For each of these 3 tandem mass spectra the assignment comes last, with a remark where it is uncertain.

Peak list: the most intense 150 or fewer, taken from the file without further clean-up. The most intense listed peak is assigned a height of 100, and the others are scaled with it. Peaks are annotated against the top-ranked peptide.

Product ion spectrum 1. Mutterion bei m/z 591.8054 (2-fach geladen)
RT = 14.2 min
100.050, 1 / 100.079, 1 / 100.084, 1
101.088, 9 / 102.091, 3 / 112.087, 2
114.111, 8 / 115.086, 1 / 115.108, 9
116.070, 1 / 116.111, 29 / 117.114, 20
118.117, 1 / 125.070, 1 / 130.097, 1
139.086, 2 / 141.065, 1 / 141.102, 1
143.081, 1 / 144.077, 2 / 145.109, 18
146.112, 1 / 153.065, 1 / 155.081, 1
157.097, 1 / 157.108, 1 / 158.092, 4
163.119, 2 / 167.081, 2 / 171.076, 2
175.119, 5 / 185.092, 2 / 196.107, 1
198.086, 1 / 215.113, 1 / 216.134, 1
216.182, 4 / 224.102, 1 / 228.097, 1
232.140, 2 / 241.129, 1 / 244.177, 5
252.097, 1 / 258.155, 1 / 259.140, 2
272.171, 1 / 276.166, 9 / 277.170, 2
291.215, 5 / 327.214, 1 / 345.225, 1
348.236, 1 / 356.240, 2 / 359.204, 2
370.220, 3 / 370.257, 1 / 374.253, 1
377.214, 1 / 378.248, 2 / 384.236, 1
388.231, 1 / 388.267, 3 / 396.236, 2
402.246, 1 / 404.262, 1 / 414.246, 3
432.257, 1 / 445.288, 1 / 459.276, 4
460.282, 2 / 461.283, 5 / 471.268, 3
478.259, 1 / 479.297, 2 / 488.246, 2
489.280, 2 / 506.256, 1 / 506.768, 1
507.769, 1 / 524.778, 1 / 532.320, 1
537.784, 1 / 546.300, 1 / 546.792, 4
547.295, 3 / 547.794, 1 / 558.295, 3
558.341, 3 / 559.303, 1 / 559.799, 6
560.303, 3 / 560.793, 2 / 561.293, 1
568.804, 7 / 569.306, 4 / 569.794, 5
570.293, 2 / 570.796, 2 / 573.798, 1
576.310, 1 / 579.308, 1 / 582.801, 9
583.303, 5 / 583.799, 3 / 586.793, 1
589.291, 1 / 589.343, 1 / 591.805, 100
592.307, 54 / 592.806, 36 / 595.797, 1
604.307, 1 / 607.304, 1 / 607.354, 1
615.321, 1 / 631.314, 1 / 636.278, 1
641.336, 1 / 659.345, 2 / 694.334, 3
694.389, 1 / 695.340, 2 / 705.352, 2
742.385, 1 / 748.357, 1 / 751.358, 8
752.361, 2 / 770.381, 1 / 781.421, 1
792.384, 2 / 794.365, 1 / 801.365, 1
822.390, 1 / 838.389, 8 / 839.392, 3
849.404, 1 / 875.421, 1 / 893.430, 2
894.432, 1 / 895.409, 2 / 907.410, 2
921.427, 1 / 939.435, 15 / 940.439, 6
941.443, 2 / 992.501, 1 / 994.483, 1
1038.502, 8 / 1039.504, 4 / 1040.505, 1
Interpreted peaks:
112.087  imm. R-NH3
114.111  reporter
115.108  reporter
116.111  reporter
117.114  reporter
118.117  reporter iso1
145.109  tag ion
146.112  tag ion iso1
157.108  y1-H2O
158.092  y1-NH3
175.119  y1
216.182  a1
244.177  b1
327.214  y3-H2O
345.225  y3
546.300  y5
582.801  precursor-H2O^2
583.303  precursor-H2O^2 iso1
591.805  precursor^2
592.307  precursor^2 iso1
592.806  precursor^2 iso2
838.389  b6
839.392  b6 iso1
895.409  b7
921.427  y8-H2O
939.435  y8
940.439  y8 iso1
941.443  y8 iso2
Candidates: {"[iTRAQ4plex]-VFMDSNGIR": "50%", "[iTRAQ4plex]-M[Oxidation]AMISGLSGR": "10%"}
The evidence is split between these peptides.
Measured neutral mass: 1181.596 Da

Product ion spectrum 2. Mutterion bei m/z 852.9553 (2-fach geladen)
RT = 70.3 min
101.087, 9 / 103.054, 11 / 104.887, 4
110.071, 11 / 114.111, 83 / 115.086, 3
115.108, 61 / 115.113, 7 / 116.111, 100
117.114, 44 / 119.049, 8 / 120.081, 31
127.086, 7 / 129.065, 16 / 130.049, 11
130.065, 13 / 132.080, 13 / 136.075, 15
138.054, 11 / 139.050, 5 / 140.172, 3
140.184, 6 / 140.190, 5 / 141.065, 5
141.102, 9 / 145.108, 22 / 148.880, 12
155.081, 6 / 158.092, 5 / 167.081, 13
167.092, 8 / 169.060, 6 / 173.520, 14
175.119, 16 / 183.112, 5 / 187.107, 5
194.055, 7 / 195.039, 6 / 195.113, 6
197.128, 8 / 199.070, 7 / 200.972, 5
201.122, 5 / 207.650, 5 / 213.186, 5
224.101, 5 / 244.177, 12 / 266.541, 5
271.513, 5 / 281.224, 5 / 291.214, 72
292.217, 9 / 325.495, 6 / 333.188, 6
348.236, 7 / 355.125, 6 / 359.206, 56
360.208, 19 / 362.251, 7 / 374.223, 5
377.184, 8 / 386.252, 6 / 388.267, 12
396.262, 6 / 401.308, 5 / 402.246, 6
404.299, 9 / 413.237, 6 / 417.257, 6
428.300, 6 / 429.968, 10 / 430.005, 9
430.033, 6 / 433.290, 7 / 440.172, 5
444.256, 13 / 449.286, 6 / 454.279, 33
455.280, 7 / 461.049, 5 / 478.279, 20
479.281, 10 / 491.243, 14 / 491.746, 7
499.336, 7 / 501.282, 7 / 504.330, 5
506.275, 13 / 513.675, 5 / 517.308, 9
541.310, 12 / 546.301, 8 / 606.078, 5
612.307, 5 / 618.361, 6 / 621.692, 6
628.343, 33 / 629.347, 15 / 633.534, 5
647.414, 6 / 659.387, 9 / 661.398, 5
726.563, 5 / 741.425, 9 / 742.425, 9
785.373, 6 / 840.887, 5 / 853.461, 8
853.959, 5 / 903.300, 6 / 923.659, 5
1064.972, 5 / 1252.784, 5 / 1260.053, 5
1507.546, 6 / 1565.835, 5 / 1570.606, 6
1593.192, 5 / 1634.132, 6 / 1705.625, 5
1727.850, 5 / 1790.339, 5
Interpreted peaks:
114.111  reporter
115.108  reporter
115.113  reporter
116.111  reporter
117.114  reporter
120.081  imm. F
145.108  tag ion
158.092  y1-NH3
175.119  y1
244.177  b1
333.188  y3
359.206  b2
360.208  b2 iso1
478.279  a3
479.281  a3 iso1
506.275  b3
517.308  y5
618.361  y6
Candidates: {"[iTRAQ4plex]-VDFPQDQLTALTGR": "85%"}
Mods: an iTRAQ 4-plex tag on the N-terminus; Molecular formula: C72[13C]3H121N20[15N]O24; Theoretical neutral mass: 1703.8964 Da; Share of listed intensity explained: 38%; Protein's organism: Homo sapiens; Measured neutral mass: 1703.896 Da

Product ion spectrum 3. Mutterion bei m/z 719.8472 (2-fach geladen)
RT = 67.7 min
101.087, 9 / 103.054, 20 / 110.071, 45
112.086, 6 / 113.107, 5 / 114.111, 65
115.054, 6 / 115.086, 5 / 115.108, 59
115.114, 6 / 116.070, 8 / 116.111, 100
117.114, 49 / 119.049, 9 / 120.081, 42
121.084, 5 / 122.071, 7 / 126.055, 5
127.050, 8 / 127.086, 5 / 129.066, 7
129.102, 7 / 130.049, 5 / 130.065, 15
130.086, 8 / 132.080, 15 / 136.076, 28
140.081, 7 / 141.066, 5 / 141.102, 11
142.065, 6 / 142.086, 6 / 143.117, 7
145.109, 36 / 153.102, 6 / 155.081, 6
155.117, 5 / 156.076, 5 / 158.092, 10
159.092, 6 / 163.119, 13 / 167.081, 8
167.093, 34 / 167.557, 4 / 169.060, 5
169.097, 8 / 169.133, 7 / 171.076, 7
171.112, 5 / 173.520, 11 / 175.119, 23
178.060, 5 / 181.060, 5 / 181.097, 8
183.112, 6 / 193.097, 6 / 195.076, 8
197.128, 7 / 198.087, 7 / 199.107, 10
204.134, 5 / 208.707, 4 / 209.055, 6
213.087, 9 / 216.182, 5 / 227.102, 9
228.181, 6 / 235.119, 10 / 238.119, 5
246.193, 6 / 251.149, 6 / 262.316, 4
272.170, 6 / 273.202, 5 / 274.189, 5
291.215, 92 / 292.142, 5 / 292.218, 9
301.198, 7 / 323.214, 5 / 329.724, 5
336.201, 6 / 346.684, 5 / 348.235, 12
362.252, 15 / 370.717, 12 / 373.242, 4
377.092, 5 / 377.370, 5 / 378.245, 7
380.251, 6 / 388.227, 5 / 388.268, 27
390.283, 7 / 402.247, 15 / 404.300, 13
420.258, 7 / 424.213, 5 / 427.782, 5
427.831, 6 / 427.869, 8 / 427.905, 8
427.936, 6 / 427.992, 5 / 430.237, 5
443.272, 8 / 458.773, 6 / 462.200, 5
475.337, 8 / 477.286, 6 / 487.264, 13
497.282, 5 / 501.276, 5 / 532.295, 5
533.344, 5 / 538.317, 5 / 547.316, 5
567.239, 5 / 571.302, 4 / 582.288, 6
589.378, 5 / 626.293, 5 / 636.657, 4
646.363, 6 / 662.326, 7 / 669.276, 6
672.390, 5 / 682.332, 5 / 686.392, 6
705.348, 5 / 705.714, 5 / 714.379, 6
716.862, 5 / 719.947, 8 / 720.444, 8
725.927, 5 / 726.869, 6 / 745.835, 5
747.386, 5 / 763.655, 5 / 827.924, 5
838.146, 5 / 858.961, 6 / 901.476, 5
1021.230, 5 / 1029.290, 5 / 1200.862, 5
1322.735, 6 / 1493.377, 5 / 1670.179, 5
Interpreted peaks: nothing assigned
Candidates: no confident match
Measured neutral mass: 1437.680 Da

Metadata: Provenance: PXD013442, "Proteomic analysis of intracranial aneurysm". Taxon: Homo sapiens. The study examines the proteomic basis of intracranial aneurysm formation, rupture and subsequent cerebral vasospasm. Pooled brain vessel tissue and serum from three patient subgroups with intracranial aneurysm and a control group without cerebrovascular disorder were compared by iTRAQ labelling, with each run holding all four groups. Conditions of this sample: material: brain vessel tissue; groups in itraq mix: control and three intracranial aneurysm subgroups (pooled). The digesting enzyme was trypsin. Instrument: LTQ Orbitrap (fragmentation by HCD).